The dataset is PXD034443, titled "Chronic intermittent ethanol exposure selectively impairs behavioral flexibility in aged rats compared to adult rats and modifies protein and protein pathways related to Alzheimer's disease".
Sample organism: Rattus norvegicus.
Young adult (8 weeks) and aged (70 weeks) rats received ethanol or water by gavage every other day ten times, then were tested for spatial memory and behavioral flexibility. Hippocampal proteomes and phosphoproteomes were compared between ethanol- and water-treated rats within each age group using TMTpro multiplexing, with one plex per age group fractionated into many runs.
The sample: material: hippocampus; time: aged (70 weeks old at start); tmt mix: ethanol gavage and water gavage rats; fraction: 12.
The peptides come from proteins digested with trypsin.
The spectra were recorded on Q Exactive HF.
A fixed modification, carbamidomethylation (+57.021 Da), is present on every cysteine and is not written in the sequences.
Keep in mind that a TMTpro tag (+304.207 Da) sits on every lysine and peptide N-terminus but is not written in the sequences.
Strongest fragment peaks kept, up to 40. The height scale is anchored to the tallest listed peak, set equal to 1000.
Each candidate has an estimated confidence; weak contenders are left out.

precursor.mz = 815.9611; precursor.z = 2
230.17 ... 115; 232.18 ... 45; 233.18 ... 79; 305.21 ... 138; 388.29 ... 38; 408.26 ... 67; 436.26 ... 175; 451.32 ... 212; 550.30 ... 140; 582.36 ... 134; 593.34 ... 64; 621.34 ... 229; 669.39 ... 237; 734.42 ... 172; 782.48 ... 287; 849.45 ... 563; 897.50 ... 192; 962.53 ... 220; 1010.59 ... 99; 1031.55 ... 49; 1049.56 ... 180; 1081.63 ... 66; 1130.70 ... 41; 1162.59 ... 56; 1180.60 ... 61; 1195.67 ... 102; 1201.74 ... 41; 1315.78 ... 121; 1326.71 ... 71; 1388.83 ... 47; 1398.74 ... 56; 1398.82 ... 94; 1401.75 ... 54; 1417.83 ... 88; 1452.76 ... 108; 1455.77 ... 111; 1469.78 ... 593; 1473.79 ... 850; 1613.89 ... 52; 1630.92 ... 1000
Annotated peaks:
- 305.21: whole tag
- 408.26: a1
- 436.26: b1
- 451.32: y1
- 550.30: b2
- 582.36: y2
- 593.34: a3
- 621.34: b3
- 669.39: y3
- 734.42: b4
- 782.48: y4
- 849.45: b5
- 897.50: y5
- 962.53: b6
- 1010.59: y6
- 1031.55: b7-H2O
- 1049.56: b7
- 1081.63: y7
- 1162.59: b8-H2O
- 1180.60: b8
- 1195.67: y8
- 1630.92: prec
Assignment: MNALDLSMK
Assignment confidence: 0.99
Mods: only the fixed ones
Elemental formula: C58[13C]14H125N13[15N]4O20S2
Share of listed intensity explained: 63%
Backbone bonds with an ion: 8 of 8
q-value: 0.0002
Protein match: Heme oxygenase 2 (Hmox2, P23711)
Neutral mass: 1629.908 Da